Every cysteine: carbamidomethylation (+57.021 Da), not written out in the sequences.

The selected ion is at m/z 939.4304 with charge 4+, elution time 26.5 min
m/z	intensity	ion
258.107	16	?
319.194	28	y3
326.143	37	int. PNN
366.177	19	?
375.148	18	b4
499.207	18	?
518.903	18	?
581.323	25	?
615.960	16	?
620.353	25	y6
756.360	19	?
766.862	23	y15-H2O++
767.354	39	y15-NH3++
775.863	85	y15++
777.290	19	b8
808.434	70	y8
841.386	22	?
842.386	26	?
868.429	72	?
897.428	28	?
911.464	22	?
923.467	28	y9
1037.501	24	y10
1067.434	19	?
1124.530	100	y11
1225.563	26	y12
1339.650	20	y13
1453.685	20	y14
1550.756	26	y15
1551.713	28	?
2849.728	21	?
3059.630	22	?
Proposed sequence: STADSDAEATTATKPTPANTDSAPNNTSNDTSTSLATK (90%)
Mods: none
Formula: C149H244N44O69
Monoisotopic mass: 3753.6937 Da
Precursor mass error: -0.3 ppm
Share of listed intensity explained: 60%
Bond coverage: 12 of 37
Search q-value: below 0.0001
Protein match: Hsp90 chaperone protein kinase-targeting subunit (PHATRDRAFT_30977, B7GDB2)
Location: 93-130
Protein's organism: Phaeodactylum tricornutum
Precursor neutral mass: 3753.692 Da
Order taken from the database: S1-D4, S5-E8, A9-A23, T31-S32, T33-L35, A36-K38

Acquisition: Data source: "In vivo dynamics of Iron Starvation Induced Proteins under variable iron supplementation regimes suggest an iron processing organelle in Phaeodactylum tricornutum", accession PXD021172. The sample was taken from Phaeodactylum tricornutum. Sample conditions: material: cells. The proteins had been digested by trypsin. Mass spectrometer used: Q Exactive Plus.